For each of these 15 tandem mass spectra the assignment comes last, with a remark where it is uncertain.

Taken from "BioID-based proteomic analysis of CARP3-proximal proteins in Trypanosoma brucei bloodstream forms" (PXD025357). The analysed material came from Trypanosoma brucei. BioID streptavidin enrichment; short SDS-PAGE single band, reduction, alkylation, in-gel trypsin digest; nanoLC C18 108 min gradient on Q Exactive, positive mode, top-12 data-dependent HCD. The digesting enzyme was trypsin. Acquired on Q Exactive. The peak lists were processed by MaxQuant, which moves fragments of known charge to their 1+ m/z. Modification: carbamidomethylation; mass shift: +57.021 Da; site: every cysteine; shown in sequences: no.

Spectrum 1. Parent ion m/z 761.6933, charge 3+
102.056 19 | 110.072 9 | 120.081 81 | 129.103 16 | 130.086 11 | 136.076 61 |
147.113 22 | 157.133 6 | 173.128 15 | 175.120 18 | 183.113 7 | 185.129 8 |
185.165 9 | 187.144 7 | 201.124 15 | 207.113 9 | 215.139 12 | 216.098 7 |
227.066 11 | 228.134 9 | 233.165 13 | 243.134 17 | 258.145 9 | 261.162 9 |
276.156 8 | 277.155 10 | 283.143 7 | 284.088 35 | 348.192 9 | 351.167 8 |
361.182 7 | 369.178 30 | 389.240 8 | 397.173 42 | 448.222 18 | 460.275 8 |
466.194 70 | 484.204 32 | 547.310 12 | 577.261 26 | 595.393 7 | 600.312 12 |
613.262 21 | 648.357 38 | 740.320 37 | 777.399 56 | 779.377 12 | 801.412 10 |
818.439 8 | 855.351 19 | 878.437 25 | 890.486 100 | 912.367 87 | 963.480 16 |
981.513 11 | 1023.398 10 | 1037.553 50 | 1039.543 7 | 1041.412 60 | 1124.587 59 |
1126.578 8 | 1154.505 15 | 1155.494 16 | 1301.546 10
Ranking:
  AATNLAYLYFLEGDYESGER via the M+1 peak, probability 0.99
Modified residues: none | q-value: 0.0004
Ions assigned:
- 102.056: imm(E)
- 120.081: imm(F)
- 136.076: imm(Y)
- 175.120: y1
- 216.098: y4-NH3++
- 348.192: internal LAY
- 361.182: y3
- 448.222: y4
- 577.261: y5
- 740.320: y6
- 801.412: b8-NH3
- 818.439: b8
- 855.351: y7
- 912.367: y8
- 963.480: b9-H2O
- 981.513: b9
- 1023.398: y9-H2O
- 1041.412: y9
- 1154.505: y10
- 1301.546: y11

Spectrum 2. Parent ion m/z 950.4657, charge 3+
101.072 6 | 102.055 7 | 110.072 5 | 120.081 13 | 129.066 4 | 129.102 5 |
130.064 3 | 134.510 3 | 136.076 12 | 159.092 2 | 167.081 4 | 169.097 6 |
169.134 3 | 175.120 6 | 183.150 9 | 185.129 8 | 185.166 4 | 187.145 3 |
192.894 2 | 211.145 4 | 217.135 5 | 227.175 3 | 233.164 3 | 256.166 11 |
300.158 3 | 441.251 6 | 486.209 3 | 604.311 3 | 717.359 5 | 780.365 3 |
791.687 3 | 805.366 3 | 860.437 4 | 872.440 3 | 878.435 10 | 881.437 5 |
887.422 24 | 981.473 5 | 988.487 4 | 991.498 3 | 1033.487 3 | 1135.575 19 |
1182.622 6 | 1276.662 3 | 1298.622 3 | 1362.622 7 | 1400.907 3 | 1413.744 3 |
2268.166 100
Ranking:
  ALAVGANVAM[Oxidation]LGSMIAGTSETPGEYFFK via the M+1 peak, probability 0.40
  ALAVGANVAMLGSM[Oxidation]IAGTSETPGEYFFK via the M+1 peak, probability 0.35
  ALAVGAN[Deamidated]VAM[Oxidation]LGSMIAGTSETPGEYFFK, probability 0.10
Ions assigned, assuming the first:
- 102.055: imm(E)
- 120.081: imm(F)
- 129.102: y1-H2O
- 136.076: imm(Y)
- 185.129: b2
- 256.166: b3
- 441.251: y3
- 604.311: y4
- 887.422: y7
- 988.487: y8
- 1362.622: y12

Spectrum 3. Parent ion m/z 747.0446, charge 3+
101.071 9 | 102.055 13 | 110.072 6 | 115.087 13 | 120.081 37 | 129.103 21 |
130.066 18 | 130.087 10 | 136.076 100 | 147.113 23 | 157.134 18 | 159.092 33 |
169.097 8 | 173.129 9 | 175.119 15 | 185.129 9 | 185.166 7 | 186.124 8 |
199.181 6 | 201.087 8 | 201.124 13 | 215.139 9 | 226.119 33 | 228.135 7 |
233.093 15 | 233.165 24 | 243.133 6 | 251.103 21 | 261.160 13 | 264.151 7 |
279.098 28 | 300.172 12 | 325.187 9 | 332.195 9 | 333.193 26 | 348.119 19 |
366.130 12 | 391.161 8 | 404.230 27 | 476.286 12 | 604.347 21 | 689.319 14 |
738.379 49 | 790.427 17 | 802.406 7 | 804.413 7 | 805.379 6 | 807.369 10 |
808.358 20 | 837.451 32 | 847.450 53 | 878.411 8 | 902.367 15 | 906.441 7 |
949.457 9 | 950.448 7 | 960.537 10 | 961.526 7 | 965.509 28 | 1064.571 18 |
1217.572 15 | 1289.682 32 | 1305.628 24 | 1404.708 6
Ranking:
  FIAMAESGAAPQVQVFDTVTR via the M+1 peak, probability 0.99
Modified residues: none | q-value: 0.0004
Ions assigned:
- 101.071: imm(Q)
- 102.055: imm(E)
- 120.081: imm(F)
- 175.119: y1
- 233.165: a2
- 261.160: b2
- 325.187: internal PQV
- 332.195: b3
- 476.286: y4
- 738.379: y6
- 807.369: b8
- 837.451: y7
- 878.411: b9
- 949.457: b10
- 965.509: y8
- 1064.571: y9
- 1289.682: y11

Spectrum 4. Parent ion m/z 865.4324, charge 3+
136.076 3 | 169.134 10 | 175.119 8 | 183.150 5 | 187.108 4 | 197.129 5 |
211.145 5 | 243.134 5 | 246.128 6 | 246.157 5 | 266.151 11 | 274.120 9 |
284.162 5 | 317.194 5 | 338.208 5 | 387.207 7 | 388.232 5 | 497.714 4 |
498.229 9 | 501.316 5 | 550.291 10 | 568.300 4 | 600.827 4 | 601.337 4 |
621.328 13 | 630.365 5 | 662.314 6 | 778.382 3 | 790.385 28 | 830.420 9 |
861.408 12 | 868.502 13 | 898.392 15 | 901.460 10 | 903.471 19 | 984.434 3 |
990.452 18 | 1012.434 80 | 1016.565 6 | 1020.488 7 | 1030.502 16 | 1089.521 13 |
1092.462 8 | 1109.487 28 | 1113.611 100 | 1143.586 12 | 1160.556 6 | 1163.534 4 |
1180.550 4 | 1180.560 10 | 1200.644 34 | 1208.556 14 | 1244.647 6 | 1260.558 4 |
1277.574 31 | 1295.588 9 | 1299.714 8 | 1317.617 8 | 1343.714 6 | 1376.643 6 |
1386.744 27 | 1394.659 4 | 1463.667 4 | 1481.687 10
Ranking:
  PRDEPSSENPVSVSPLLCELAAAR, probability 0.99
Modified residues: only the fixed ones | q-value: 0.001
Ions assigned:
- 169.134: internal PV-CO
- 175.119: y1
- 183.150: internal PL-CO
- 187.108: internal VS
- 197.129: internal PV
- 211.145: internal PL
- 243.134: internal EL
- 246.157: y2
- 266.151: internal PVS-H2O
- 284.162: internal PVS
- 317.194: y3
- 387.207: internal LLC
- 388.232: y4
- 497.714: b9-H2O++
- 498.229: b4
- 501.316: y5
- 600.827: y11++
- 790.385: y7
- 898.392: b8
- 903.471: y8
- 984.434: a9
- 1012.434: b9
- 1016.565: y9
- 1092.462: b10-NH3
- 1109.487: b10
- 1113.611: y10
- 1180.560: a11
- 1200.644: y11
- 1208.556: b11
- 1277.574: b12-H2O
- 1295.588: b12
- 1299.714: y12
- 1376.643: b13-H2O
- 1386.744: y13
- 1394.659: b13
- 1463.667: b14-H2O
- 1481.687: b14

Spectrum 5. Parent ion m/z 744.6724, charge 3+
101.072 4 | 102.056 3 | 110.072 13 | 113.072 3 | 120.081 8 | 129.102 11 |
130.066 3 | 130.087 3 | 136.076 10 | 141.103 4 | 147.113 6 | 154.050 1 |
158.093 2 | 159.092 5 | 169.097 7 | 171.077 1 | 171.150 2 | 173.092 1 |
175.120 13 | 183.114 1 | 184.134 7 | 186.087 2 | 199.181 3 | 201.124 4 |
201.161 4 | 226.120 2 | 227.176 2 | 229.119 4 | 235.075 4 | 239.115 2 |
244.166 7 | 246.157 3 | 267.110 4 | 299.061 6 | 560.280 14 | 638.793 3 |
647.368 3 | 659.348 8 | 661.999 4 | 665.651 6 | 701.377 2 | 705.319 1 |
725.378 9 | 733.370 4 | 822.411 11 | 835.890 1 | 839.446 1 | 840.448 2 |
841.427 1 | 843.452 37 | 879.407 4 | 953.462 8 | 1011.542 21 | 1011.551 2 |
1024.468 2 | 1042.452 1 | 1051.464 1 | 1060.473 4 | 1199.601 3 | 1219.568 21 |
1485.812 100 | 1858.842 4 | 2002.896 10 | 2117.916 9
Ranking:
  IDGSTSGYDRDSQMAAFNAPK via the M+1 peak, probability 0.90
Modified residues: none | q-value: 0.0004
Ions assigned:
- 101.072: imm(Q)
- 120.081: imm(F)
- 129.102: y1-H2O
- 130.087: y1-NH3
- 136.076: imm(Y)
- 147.113: y1
- 201.124: a2
- 229.119: b2
- 244.166: y2
- 835.890: y15++
- 879.407: y16++
- 1858.842: y17
- 2002.896: y19
- 2117.916: y20

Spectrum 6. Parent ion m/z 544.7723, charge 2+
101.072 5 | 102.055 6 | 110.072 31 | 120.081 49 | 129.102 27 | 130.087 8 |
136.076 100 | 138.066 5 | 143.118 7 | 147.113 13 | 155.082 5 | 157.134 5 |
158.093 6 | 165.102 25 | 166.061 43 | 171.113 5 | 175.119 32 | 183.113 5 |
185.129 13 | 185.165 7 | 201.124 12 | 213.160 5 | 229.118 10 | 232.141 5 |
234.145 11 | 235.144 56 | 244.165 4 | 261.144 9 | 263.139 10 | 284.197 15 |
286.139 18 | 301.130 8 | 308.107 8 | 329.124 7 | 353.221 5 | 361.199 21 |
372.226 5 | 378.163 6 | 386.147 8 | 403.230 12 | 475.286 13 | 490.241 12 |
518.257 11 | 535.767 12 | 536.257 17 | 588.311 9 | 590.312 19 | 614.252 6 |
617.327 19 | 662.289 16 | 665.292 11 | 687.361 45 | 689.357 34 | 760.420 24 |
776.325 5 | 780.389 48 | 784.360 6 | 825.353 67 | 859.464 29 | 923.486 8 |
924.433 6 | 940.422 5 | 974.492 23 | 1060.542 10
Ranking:
  [Formyl]-HYGIDLGASK, probability 0.90
Modified residues: formylation on the N-terminus | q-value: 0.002
Ions assigned:
- 110.072: imm(H)
- 129.102: y1-H2O
- 130.087: y1-NH3
- 136.076: imm(Y)
- 138.066: a1
- 147.113: y1
- 166.061: b1
- 234.145: y2
- 286.139: internal GID
- 301.130: a2
- 329.124: b2
- 386.147: b3
- 475.286: y5
- 535.767: precursor-H2O++
- 536.257: precursor-NH3++
- 590.312: y6
- 614.252: b5
- 760.420: y8
- 784.360: b7
- 923.486: y9

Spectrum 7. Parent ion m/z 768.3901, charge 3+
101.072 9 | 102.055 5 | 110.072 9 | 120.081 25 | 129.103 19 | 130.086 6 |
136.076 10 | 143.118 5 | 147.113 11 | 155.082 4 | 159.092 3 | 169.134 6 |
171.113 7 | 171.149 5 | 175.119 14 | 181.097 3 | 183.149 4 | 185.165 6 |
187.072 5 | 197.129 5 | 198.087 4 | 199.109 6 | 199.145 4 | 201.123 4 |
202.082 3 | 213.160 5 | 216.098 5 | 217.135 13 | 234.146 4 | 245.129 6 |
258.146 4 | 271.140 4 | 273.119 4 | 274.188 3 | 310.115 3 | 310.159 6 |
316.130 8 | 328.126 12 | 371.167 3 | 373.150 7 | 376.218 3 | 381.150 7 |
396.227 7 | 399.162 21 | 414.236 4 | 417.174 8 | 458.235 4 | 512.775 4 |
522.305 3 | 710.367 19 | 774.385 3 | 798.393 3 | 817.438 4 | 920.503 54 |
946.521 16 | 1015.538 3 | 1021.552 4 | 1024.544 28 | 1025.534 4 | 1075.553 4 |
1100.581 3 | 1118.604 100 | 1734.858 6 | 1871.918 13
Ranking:
  VSPFSSASVDLHEPTVTSGGISK via the M+1 peak, probability 0.60
Ions assigned:
- 102.055: imm(E)
- 110.072: imm(H)
- 120.081: imm(F)
- 129.103: y1-H2O
- 130.086: y1-NH3
- 147.113: y1
- 234.146: y2
- 946.521: y10
- 1075.553: y11
- 1871.918: y19

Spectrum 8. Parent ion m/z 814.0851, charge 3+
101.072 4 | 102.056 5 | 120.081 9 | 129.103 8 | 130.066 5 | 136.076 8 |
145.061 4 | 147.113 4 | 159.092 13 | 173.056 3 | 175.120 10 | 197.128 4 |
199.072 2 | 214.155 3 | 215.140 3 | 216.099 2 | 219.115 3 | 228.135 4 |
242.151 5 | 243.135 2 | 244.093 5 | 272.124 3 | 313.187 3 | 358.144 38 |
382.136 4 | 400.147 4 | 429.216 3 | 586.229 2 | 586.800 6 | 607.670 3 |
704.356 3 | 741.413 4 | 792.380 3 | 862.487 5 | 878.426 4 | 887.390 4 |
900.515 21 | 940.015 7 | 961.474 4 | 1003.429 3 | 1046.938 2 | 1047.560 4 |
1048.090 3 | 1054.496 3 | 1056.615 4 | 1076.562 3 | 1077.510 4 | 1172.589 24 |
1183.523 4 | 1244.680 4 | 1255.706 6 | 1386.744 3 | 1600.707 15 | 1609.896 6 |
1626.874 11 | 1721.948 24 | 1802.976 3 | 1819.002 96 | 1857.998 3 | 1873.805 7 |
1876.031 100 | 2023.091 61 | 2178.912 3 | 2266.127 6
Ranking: none found

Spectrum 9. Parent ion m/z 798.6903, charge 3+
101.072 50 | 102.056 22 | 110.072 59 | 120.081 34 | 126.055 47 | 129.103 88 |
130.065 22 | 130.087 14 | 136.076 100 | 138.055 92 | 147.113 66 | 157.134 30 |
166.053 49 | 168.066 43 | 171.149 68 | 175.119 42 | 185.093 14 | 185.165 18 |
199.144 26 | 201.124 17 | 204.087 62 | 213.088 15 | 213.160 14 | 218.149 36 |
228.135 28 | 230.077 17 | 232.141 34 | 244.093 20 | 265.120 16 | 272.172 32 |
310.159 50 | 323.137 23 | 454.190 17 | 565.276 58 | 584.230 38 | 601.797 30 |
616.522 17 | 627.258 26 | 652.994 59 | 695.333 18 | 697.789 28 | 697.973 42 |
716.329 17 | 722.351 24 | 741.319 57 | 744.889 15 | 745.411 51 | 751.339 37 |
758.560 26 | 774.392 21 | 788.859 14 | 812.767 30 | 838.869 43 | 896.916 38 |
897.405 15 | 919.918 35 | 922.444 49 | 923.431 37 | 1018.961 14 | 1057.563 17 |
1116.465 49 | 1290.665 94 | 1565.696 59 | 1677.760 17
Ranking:
  ETQNEVQLQAHSYDAN[Deamidated]GFEGR, probability 0.90
Modified residues: deamidation on N16 | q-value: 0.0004
Ions assigned:
- 101.072: imm(Q)
- 102.056: a1
- 110.072: imm(H)
- 120.081: imm(F)
- 136.076: imm(Y)
- 175.119: y1
- 213.088: b2-H2O
- 232.141: y2
- 244.093: internal AN[Deamidated]G
- 565.276: y5
- 584.230: b5-H2O
- 627.258: y11++
- 751.339: y7
- 838.869: y15-NH3++
- 896.916: y16++
- 1116.465: y10
- 1565.696: y14

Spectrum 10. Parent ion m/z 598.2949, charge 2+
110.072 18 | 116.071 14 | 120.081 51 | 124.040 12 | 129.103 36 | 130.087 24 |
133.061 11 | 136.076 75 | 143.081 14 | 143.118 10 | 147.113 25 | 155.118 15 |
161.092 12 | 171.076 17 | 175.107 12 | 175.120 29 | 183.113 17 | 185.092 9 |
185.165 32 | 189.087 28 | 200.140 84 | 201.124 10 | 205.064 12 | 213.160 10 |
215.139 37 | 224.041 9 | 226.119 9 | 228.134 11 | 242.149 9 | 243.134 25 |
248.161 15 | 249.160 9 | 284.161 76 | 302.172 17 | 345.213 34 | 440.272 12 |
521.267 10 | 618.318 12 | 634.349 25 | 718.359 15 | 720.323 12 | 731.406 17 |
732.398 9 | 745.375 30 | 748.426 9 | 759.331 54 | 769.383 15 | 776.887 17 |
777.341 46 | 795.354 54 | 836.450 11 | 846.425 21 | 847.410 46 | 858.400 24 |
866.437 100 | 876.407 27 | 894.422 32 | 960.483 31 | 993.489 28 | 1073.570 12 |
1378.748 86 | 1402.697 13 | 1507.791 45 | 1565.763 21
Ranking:
  TTFTGDIDPTK, probability 0.95
Modified residues: none | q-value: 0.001
Ions assigned:
- 120.081: imm(F)
- 129.103: y1-H2O
- 130.087: y1-NH3
- 147.113: y1
- 175.107: a2
- 185.092: b2-H2O
- 248.161: y2
- 345.213: y3
- 745.375: y7
- 846.425: y8
- 993.489: y9

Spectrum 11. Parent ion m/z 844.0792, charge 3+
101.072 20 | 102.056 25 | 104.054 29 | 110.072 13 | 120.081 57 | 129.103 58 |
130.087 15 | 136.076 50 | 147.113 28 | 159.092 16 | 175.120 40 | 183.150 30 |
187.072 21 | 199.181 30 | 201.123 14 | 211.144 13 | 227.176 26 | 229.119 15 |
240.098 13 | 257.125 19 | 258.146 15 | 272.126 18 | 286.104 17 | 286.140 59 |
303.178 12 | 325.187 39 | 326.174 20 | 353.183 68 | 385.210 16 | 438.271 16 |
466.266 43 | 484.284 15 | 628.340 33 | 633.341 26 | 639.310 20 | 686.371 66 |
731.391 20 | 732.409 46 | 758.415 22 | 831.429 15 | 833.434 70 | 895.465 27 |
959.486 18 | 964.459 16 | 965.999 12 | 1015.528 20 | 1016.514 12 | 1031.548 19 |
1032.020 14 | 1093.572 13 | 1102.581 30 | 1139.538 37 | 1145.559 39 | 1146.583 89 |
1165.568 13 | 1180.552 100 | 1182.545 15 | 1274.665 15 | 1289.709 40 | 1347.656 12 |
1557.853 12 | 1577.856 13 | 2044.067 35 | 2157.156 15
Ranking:
  RGMEVLFMTDPIDEYVMQQVK via the M+1 peak, probability 0.99
Modified residues: none | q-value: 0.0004
Ions assigned:
- 101.072: imm(Q)
- 102.056: imm(E)
- 104.054: imm(M)
- 120.081: imm(F)
- 129.103: y1-H2O
- 130.087: y1-NH3
- 136.076: imm(Y)
- 147.113: y1
- 326.174: internal DPI
- 633.341: y5
- 639.310: b11++
- 686.371: b6
- 732.409: y6
- 833.434: b7
- 895.465: y7
- 964.459: b8
- 1139.538: y9
- 1180.552: b10

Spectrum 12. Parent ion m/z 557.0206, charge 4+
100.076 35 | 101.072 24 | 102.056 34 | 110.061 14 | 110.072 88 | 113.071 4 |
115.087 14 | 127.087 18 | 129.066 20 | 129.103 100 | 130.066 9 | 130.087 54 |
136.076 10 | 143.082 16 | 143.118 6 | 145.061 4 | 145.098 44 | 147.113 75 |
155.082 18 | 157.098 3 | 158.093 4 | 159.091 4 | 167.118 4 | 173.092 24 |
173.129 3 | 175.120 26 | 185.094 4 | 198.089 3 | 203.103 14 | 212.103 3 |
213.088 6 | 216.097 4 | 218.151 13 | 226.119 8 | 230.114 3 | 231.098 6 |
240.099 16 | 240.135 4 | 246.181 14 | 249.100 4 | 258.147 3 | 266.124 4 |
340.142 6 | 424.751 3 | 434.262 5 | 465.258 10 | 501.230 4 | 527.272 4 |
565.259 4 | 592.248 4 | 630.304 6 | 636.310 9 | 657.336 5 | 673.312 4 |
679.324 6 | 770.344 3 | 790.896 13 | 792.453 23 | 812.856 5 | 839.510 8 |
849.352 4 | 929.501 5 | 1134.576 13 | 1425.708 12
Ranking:
  ATEQSQHQEQQHGSLTSTVK via the M+1 peak, probability 0.90
Modified residues: none | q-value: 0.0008
Ions assigned:
- 101.072: imm(Q)
- 102.056: imm(E)
- 110.072: imm(H)
- 129.103: y1-H2O
- 130.087: y1-NH3
- 145.061: internal GS
- 145.098: a2
- 147.113: y1
- 155.082: b2-H2O
- 173.092: b2
- 198.089: internal QS-H2O
- 203.103: internal TE-CO
- 213.088: internal TE-H2O
- 216.097: internal QS
- 231.098: internal TE
- 240.135: internal GSL-H2O
- 246.181: y2
- 258.147: internal GSL
- 266.124: internal QH
- 434.262: y4
- 465.258: y9++
- 527.272: y14+++
- 792.453: y8
- 929.501: y9
- 1425.708: y13-NH3

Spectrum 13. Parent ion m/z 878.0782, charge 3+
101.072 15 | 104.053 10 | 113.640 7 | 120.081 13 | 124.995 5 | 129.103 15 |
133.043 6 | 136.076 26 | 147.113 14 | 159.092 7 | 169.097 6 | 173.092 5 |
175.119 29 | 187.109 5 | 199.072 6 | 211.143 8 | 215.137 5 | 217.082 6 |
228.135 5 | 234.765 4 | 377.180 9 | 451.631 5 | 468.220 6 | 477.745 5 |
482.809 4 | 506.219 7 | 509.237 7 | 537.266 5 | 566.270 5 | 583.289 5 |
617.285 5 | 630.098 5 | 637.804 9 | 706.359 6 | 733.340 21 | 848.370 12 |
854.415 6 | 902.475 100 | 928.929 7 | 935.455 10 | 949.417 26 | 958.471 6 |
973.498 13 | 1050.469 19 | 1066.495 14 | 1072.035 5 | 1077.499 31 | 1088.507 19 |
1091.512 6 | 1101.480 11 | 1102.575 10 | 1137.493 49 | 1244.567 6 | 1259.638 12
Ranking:
  KQNNYLSSMVSELSTTDNIESDR via the M+1 peak, probability 0.99
Modified residues: none | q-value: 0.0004
Ions assigned:
- 101.072: imm(Q)
- 104.053: imm(M)
- 120.081: b2-H2O++
- 136.076: imm(Y)
- 175.119: y1
- 377.180: y3
- 468.220: b4-NH3
- 506.219: y4
- 583.289: b10++
- 617.285: y11-NH3++
- 733.340: y6
- 848.370: y7
- 935.455: b8
- 949.417: y8
- 1050.469: y9
- 1066.495: b9
- 1137.493: y10

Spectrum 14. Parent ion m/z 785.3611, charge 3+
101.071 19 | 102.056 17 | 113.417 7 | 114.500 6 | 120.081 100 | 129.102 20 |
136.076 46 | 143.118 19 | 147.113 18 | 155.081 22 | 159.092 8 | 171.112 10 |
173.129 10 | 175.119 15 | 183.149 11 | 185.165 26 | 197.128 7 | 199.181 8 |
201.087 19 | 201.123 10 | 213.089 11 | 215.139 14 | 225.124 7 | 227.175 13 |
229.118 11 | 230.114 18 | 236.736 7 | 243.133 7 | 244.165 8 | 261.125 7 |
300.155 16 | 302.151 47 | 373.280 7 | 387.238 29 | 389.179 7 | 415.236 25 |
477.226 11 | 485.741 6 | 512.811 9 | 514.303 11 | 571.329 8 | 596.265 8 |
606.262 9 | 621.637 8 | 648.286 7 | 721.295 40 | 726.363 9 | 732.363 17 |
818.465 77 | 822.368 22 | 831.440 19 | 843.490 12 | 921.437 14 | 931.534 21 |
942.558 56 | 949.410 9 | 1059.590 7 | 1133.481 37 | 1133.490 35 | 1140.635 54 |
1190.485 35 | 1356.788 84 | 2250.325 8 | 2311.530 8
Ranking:
  IM[Oxidation]GLEDFVEIGPSDLDEAACR via the M+1 peak, probability 0.90
Modified residues: oxidation on M2 | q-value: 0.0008
Ions assigned:
- 102.056: imm(E)
- 120.081: imm(F)
- 175.119: y1
- 197.128: b2-CH4SO
- 261.125: b2
- 300.155: internal GLE
- 477.226: y4
- 606.262: y5
- 721.295: y6
- 822.368: b7
- 921.437: b8
- 949.410: y8
- 1133.490: y10

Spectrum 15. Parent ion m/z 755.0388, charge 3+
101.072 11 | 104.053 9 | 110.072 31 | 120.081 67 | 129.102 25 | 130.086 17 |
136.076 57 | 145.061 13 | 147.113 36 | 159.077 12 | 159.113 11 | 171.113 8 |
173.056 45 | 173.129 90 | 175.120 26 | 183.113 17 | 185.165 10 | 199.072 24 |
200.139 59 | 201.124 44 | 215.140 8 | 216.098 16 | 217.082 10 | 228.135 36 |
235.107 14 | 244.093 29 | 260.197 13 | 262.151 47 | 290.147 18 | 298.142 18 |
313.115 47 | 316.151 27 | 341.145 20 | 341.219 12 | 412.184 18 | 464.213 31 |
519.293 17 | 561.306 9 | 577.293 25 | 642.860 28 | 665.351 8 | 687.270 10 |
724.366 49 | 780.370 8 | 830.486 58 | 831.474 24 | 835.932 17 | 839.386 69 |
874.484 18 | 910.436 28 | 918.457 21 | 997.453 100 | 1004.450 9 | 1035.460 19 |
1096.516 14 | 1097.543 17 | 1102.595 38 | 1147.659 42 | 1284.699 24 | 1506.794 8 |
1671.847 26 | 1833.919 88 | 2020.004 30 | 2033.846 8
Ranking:
  N[Deamidated]GASVYGDDVHGFIPTIGMALK, probability 0.90
Modified residues: deamidation on N1 | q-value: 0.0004
Ions assigned:
- 104.053: imm(M)
- 110.072: imm(H)
- 120.081: imm(F)
- 129.102: y1-H2O
- 130.086: y1-NH3
- 136.076: imm(Y)
- 145.061: a2
- 147.113: y1
- 173.056: b2
- 216.098: a3
- 244.093: b3
- 260.197: y2
- 313.115: b4-H2O
- 412.184: b5-H2O
- 519.293: y5
- 642.860: y12++
- 830.486: y8
- 835.932: y16++
- 1147.659: y11
- 1284.699: y12
- 1833.919: y17
- 2020.004: y19